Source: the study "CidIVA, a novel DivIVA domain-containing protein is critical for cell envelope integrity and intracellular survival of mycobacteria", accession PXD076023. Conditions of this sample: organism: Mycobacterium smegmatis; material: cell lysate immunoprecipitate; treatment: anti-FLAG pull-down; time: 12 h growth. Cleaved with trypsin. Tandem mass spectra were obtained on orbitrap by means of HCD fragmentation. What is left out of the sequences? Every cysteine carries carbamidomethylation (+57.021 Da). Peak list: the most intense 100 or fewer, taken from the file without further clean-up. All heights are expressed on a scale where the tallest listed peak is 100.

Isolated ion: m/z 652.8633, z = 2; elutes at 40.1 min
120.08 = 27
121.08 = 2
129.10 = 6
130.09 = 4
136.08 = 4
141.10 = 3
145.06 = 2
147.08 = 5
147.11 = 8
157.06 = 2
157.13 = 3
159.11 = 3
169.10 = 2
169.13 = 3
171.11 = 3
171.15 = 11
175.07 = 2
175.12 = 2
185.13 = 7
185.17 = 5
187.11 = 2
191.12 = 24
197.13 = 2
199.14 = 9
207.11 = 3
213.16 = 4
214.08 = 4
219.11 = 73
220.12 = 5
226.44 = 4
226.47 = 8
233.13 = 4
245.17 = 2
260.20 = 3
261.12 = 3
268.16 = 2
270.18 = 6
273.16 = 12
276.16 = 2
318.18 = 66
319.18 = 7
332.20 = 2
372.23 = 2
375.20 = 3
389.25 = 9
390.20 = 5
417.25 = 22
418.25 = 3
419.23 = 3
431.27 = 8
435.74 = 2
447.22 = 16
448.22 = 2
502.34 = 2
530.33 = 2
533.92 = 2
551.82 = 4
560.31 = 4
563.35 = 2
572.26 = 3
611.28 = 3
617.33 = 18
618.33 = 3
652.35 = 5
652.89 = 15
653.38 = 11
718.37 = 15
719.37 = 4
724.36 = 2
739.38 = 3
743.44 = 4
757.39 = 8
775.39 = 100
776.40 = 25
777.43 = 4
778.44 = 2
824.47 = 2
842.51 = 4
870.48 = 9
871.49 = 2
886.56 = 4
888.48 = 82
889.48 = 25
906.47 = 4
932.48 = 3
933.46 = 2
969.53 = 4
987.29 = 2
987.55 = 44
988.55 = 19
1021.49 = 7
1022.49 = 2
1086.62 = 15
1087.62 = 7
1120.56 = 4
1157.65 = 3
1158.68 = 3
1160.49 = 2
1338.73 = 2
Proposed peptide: FAVVIGTGLGGGEK (0.99)
PTMs: none; Calculated monoisotopic mass: 1303.7136 Da; Precursor error: -1.2 ppm; Share of listed intensity explained: 76%; Backbone bonds with an ion: 12 of 13; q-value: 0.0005; Precursor neutral mass: 1303.712 Da; Order taken from the database: none
Assigned peaks: immonium F (120.08); immonium F isotope (121.08); y1-H2O (129.10); y1-NH3 (130.09); y1 (147.11); internal-AV (171.11); internal-VV-CO (171.15); internal-VI-CO (185.17); a2 (191.12); internal-VV (199.14); internal-VI (213.16); b2 (219.11); b2 isotope (220.12); internal-AVV (270.18); y2 (276.16); b3 (318.18); b3 isotope (319.18); a4 (389.25); y4 (390.20); b4 (417.25); b4 isotope (418.25); y10-H2O++ (435.74); y5 (447.22); y5 isotope (448.22); a5 (502.34); b5 (530.33); y6 (560.31); y7 (617.33); y7 isotope (618.33); y8 (718.37); y8 isotope (719.37); y9-H2O (757.39); y9 (775.39); y9 isotope (776.40); y10 (888.48); y10 isotope (889.48); y11-H2O (969.53); y11 (987.55); y11 isotope (988.55); y12 (1086.62); y12 isotope (1087.62); y13 (1157.65)